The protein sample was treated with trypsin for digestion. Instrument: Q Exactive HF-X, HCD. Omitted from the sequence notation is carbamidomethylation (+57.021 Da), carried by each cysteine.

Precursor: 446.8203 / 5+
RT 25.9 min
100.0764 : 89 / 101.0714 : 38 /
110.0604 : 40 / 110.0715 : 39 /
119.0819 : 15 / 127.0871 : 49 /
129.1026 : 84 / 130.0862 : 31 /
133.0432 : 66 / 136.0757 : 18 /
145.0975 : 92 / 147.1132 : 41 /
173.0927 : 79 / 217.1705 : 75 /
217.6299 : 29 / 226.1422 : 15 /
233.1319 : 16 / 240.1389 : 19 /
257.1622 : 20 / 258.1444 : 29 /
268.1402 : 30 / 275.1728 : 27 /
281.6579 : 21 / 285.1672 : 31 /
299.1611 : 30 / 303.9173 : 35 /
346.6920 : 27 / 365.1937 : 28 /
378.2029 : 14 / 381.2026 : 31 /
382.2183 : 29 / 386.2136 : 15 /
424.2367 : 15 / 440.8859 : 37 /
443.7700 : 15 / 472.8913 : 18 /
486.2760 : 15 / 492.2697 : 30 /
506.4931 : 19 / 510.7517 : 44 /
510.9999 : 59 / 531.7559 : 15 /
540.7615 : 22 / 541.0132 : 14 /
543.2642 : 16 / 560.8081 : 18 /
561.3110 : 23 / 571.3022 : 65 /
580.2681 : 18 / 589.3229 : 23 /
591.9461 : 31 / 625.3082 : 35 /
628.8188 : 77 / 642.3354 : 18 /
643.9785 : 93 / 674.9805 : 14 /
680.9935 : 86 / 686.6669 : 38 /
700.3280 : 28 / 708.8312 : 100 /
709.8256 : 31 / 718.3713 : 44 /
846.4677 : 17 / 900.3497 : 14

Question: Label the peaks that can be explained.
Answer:
147.1132 → y(1)
275.1728 → y(2)
718.3713 → y(6)
846.4677 → y(7)
492.2697 → y(8)²⁺
571.3022 → y(10)²⁺
381.2026 → y(10)³⁺
628.8188 → y(11)²⁺
708.8312 → y(12)²⁺
472.8913 → y(12)³⁺
591.9461 → y(15)³⁺
643.9785 → y(16)³⁺
686.6669 → y(17)³⁺
173.0927 → b(2)
129.1026 → y(1)-H2O
130.0862 → y(1)-NH3
257.1622 → y(2)-H2O
258.1444 → y(2)-NH3
700.3280 → y(12)-NH3²⁺
145.0975 → a(2)
285.1672 → internal QR
382.2183 → internal QRP
386.2136 → internal TQR
101.0714 → immonium Q
110.0715 → immonium H
133.0432 → immonium C(cam)
136.0757 → immonium Y

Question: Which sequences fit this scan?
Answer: ATQRPPYCDGTHKSEQVQK
Estimated probability: 99%

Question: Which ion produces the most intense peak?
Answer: The signal at m/z 708.8312 corresponds to y(12)²⁺, namely the last 12 residues (CDGTHKSEQVQK), charge 2+.

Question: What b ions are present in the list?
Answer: b2.